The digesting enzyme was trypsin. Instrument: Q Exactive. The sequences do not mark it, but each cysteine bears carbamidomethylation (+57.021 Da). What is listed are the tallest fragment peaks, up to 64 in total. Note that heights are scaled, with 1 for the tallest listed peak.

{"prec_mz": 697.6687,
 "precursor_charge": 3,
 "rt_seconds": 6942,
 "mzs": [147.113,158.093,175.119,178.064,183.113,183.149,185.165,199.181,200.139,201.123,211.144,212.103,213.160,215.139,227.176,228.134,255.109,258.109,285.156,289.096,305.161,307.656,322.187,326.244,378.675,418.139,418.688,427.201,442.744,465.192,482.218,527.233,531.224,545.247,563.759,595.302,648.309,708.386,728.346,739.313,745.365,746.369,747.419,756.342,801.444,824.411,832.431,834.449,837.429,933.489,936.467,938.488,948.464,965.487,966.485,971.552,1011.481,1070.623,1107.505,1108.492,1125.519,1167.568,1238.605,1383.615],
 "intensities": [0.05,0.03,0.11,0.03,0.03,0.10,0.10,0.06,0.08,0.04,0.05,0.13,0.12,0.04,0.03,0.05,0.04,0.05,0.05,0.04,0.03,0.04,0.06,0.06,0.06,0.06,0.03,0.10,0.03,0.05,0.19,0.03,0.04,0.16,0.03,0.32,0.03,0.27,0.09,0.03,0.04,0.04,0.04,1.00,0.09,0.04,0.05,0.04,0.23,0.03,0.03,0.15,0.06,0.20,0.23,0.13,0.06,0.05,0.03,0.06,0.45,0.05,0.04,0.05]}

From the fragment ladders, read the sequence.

The precursor at m/z 697.6687, charge 3+, has a neutral mass of 2089.984 Da.

In the y series, reading runs from the C-terminus and begins at water plus a proton (19.018):
y1 175.119: +156.101 = R
y2 322.187: +147.068 = F
y3 482.218: +160.031 = C(+57.02)
y4 595.302: +113.084 = L/I
y5 708.386: +113.084 = L/I
y6 837.429: +129.043 = E
y7 965.487: +128.058 = Q
y8 1125.519: +160.032 = C(+57.02)
y9 1238.605: +113.086 = L/I
Going from the last y ion to the whole peptide (MH+): 852.39 = an open gap

Start at 1.007 (a proton) and follow the b series from the N-terminus:
b 545.247: +544.240 = an open gap
b 756.342: +211.095 = a mass that would fit N + P
b 966.485: +210.143 = a mass that would fit L/I + P
b 1383.615: +417.130 = an open gap

Between the cleavages of b 756.342 and y 1238.605, by the precursor mass: 97.05 = P

Result: [544.240 Da][211.095 Da]PLCQELLCFR, incomplete where a mass is shown. L = Leu or Ile.

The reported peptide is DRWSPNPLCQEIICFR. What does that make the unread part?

The gap of 544.240 is DRWS, calculated 544.239.
The gap of 211.095 is PN, calculated 211.096.
The whole peptide comes to 2089.983 Da, against 2089.984 measured.

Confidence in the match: 0.99
What each peak is: 175.119 y1 | 322.187 y2 | 482.218 y3 | 595.302 y4 | 708.386 y5 | 837.429 y6 | 965.487 y7 | 1125.519 y8 | 1238.605 y9 | 545.247 b4 | 756.342 b6 | 378.675 b6^2 | 427.201 b7^2 | 966.485 b8 | 563.759 b9^2 | 1383.615 b11 | 158.093 y1-NH3 | 305.161 y2-NH3 | 465.192 y3-NH3 | 1107.505 y8-H2O | 255.109 b2-NH3 | 527.233 b4-H2O | 739.313 b6-NH3 | 418.688 b7-NH3^2 | 948.464 b8-H2O | 1108.492 b9-H2O | 728.346 a6 | 938.488 a8 | 183.149 internal-PL-CO | 199.181 internal-II-CO | 211.144 internal-PL | 212.103 internal-PN | 227.176 internal-II | 258.109 internal-QE | 289.096 internal-CQ | 418.139 internal-CQE | 531.224 internal-LCQE